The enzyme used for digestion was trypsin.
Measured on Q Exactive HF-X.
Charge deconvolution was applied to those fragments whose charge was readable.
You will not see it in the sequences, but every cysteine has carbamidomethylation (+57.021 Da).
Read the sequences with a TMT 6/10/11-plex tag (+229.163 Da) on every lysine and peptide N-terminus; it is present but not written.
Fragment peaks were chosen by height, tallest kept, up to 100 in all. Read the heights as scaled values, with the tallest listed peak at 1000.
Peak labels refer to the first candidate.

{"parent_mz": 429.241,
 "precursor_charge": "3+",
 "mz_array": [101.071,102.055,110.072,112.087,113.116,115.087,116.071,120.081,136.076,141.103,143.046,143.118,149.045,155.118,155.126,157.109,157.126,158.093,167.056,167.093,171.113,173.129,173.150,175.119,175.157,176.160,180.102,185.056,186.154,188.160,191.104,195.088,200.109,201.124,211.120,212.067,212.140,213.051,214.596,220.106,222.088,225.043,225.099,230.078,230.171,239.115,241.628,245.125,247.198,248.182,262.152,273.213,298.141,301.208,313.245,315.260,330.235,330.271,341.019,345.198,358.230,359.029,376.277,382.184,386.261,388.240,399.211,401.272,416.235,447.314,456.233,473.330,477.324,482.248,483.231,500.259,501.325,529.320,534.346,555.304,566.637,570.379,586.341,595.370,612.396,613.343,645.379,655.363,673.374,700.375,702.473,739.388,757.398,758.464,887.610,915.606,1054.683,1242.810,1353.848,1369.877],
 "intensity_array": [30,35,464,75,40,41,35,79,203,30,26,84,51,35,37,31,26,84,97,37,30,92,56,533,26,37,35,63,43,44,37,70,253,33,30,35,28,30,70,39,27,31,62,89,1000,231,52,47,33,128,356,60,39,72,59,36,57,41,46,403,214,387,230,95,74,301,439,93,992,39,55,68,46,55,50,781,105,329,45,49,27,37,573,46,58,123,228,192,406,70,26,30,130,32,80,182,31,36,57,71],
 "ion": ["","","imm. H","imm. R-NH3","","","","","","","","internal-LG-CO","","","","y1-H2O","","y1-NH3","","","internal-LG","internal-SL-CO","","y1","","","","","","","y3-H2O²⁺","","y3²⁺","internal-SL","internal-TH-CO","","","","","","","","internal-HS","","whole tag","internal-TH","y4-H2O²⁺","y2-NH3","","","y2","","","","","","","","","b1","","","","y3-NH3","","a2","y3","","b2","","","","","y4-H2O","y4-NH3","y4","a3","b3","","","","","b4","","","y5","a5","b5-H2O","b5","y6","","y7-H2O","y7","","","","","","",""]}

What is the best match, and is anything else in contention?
{"DALGSLTHSR": "99%"}

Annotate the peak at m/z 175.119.
Identity of m/z 175.119: y1 - the last residue (R), charge 1+.

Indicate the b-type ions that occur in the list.
b1, b2, b3, b4 and b5.